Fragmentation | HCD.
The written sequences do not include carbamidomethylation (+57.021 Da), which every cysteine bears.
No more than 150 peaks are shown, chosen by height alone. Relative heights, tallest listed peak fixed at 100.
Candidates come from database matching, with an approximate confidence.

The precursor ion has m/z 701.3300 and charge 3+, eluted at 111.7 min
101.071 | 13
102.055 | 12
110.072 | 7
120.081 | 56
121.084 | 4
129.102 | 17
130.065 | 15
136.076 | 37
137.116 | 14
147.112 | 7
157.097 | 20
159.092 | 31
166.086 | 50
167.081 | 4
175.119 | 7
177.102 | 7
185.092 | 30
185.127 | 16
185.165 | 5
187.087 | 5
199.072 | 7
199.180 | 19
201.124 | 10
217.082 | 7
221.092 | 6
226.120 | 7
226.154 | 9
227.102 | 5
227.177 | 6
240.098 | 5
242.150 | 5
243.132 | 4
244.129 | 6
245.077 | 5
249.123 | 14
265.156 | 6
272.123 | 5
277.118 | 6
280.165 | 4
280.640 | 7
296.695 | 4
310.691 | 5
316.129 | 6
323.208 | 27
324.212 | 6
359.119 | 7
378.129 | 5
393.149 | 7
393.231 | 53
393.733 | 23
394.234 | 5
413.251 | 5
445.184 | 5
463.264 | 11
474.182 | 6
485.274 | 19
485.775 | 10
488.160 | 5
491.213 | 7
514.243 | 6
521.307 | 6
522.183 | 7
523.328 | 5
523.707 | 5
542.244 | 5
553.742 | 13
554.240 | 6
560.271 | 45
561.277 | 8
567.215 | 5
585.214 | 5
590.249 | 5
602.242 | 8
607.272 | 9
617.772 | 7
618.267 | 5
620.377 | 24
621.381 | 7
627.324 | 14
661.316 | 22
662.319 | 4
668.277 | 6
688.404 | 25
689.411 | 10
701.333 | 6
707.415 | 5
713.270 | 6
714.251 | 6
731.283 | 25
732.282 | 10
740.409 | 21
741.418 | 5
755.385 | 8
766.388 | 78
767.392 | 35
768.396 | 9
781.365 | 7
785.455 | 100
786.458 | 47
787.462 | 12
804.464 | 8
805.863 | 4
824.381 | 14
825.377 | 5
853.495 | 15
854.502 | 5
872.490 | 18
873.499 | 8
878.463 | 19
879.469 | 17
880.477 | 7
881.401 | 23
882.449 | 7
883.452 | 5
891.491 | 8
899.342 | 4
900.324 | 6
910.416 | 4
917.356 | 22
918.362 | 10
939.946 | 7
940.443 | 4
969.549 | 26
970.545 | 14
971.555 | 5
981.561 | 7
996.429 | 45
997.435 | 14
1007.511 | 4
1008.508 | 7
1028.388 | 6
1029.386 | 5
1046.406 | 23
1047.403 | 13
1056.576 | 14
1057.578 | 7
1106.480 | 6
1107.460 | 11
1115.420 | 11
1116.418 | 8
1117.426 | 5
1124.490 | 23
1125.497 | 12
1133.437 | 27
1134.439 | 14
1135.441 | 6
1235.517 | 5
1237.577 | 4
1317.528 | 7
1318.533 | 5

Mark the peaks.
101.07 [imm. Q] | 102.06 [imm. E] | 120.08 [imm. F] | 121.08 [imm. F M+1] | 157.10 [internal SP-CO] | 159.09 [imm. W] | 166.09 [y1] | 167.08 [internal SP-H2O] | 185.09 [internal SP] | 199.07 [internal ES-H2O] | 201.12 [internal TV] | 217.08 [internal ES] | 226.12 [b2-H2O] | 226.15 [internal PK] | 227.10 [b2-NH3] | 244.13 [b2] | 265.16 [y2] | 272.12 [internal SPS] | 316.13 [internal EW] | 323.21 [internal PPK] | 324.21 [internal PPK M+1] | 359.12 [internal DDQ] | 393.23 [y7 2+] | 393.73 [y7 2+ M+1] | 394.23 [y7 2+ M+2] | 474.18 [b4] | 485.27 [y9 2+] | 485.78 [y9 2+ M+1] | 488.16 [internal DDQE] | 521.31 [internal PPKPT] | 523.33 [internal PKPTV] | 523.71 [b8 2+] | 567.22 [b9 2+] | 585.21 [b5-NH3] | 602.24 [b5] | 620.38 [internal PPKPTV] | 621.38 [internal PPKPTV M+1] | 688.40 [y6] | 689.41 [y6 M+1] | 701.33 [precursor 3+] | 713.27 [b6-H2O] | 714.25 [b6-NH3] | 731.28 [b6] | 732.28 [b6 M+1] | 785.46 [y7] | 786.46 [y7 M+1] | 787.46 [y7 M+2] | 872.49 [y8] | 873.50 [y8 M+1] | 899.34 [b7-H2O] | 910.42 [b16-H2O 2+] | 917.36 [b7] | 918.36 [b7 M+1] | 969.55 [y9] | 970.55 [y9 M+1] | 971.56 [y9 M+2] | 1028.39 [b8-H2O] | 1029.39 [b8-H2O M+1] | 1046.41 [b8] | 1047.40 [b8 M+1] | 1056.58 [y10] | 1057.58 [y10 M+1] | 1115.42 [b9-H2O] | 1116.42 [b9-H2O M+1] | 1117.43 [b9-H2O M+2] | 1133.44 [b9] | 1134.44 [b9 M+1] | 1135.44 [b9 M+2] | 1317.53 [b11] | 1318.53 [b11 M+1]

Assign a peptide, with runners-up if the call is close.
DKDDQEWESPSPPKPTVF
Chance of being right: 99%
Lower-ranked matches: nothing close